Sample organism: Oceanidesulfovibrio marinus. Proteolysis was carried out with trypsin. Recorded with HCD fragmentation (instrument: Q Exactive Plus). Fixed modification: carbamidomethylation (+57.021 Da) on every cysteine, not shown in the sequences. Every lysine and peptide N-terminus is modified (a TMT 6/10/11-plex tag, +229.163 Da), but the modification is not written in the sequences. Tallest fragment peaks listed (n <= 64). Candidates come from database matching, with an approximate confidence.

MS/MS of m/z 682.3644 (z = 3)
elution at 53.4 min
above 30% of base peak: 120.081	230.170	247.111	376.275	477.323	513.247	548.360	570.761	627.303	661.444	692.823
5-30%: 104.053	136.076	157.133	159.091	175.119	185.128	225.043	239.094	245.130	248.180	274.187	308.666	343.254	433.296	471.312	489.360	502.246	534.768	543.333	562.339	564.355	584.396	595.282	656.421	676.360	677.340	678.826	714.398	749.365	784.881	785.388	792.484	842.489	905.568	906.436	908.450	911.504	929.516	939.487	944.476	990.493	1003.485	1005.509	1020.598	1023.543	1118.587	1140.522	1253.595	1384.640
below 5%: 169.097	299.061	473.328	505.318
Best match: DRDFFDDLMLATK (prob. 99%)
Formula: C86[13C]8H147N19[15N]2O27S
Calculated mass: 2044.0705 Da
Precursor error: +0.4 ppm
Share of listed intensity explained: 64%
Cleavages seen: 8 of 12
Neutral mass: 2044.071 Da
Identified fragments:
570.761  b7^2+
376.275  y1
548.360  y3
477.323  y2
692.823  b9^2+
627.303  b8^2+
513.247  b6^2+
661.444  y4
230.170  whole tag
120.081  imm. F
104.053  imm. M
308.666  b3^2+
749.365  b10^2+
792.484  y5
905.568  y6
1384.640  b9
676.360  prec-H2O^3+
785.388  b11^2+ iso1
1020.598  y7
1253.595  b8
784.881  b11^2+
1140.522  b7
245.130  LM internal
185.128  LA internal
1118.587  y8-NH3
157.133  LA-CO internal